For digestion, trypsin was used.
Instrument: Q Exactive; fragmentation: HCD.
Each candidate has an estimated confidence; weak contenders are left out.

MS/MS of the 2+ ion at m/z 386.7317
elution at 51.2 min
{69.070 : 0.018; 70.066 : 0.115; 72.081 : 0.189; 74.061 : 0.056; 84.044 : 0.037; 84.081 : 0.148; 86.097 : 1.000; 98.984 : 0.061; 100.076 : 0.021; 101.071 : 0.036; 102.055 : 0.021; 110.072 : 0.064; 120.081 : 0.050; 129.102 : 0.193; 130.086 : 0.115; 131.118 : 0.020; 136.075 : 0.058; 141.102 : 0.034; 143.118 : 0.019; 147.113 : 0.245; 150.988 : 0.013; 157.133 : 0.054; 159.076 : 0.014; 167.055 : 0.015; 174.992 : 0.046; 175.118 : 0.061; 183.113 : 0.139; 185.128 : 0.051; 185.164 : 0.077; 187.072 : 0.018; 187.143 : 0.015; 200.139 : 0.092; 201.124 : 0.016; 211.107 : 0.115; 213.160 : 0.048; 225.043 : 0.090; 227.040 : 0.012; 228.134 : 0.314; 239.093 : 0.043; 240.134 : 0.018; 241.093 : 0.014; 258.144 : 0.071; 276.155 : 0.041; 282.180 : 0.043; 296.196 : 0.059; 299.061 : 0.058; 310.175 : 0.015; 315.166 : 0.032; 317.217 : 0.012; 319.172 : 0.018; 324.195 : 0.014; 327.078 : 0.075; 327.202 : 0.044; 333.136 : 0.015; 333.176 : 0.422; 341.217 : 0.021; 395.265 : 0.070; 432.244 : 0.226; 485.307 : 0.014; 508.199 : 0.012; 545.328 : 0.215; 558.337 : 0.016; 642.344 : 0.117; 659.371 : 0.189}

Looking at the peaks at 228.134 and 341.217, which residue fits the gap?
Gap 113.083: leucine or isoleucine (L/I), residue mass 113.084.

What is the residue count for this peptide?
Its length is 7 residues.

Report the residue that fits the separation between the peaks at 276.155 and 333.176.
The residue matching the gap of 57.021 is glycine (G), residue mass 57.021.

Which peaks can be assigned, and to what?
72.081 V immonium, 84.044 E-H2O immonium, 84.081 K-NH3 immonium, 86.097 L/I immonium, 102.055 E immonium, 129.102 y1-H2O, 130.086 y1-NH3, 147.113 y1, 159.076 internal-GE-CO, 185.164 internal-LV-CO, 187.072 internal-GE, 200.139 a2, 211.107 b2-NH3, 213.160 internal-LV, 228.134 b2, 258.144 y2-H2O, 276.155 y2, 315.166 y3-H2O, 324.195 b3-NH3, 327.202 internal-NLV, 333.176 y3, 341.217 b3, 432.244 y4, 545.328 y5, 642.344 y6-NH3, 659.371 y6

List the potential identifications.
- LNLVGEK [almost certain]